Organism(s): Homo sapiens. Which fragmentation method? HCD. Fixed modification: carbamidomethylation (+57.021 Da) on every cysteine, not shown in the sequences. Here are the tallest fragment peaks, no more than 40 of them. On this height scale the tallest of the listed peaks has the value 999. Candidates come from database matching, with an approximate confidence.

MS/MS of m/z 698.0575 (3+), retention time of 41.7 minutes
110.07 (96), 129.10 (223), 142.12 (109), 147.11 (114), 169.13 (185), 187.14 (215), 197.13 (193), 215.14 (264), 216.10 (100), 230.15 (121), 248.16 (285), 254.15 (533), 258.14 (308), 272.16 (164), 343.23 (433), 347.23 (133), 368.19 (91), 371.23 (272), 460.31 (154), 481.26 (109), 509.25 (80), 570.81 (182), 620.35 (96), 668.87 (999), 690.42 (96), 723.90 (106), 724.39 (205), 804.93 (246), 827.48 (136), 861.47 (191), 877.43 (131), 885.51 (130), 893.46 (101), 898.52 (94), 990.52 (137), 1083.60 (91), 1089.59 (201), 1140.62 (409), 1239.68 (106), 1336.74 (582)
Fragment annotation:
147.11	y1
248.16	y2
347.23	y3
460.31	y4
690.42	y6
827.48	y7
898.52	y8
1083.60	y10
1140.62	y11
570.81	y11 2+
1239.68	y12
620.35	y12 2+
1336.74	y13
668.87	y13 2+
804.93	y16 2+
861.47	y17 2+
215.14	b2
272.16	b3
371.23	b4
129.10	y1-H2O
230.15	y2-H2O
723.90	y14-H2O 2+
724.39	y14-NH3 2+
197.13	b2-H2O
254.15	b3-H2O
187.14	a2
343.23	a4
216.10	internal SQ
258.14	internal TGV
481.26	internal HMVL
110.07	imm(H)
Putative peptide: LTGVLGSQPVGGQAHMVLVTK
Confidence: very strong
Modifications: none | Monoisotopic mass: 2091.1510 Da | Precursor error: -0.2 ppm | Intensity explained: 86% | Bond coverage: 15 of 20 | Species: Homo sapiens | Measured neutral mass: 2091.151 Da | Order not fixed by the main ion series: L1-T2, G6-Q8, G12-Q13, M16-V17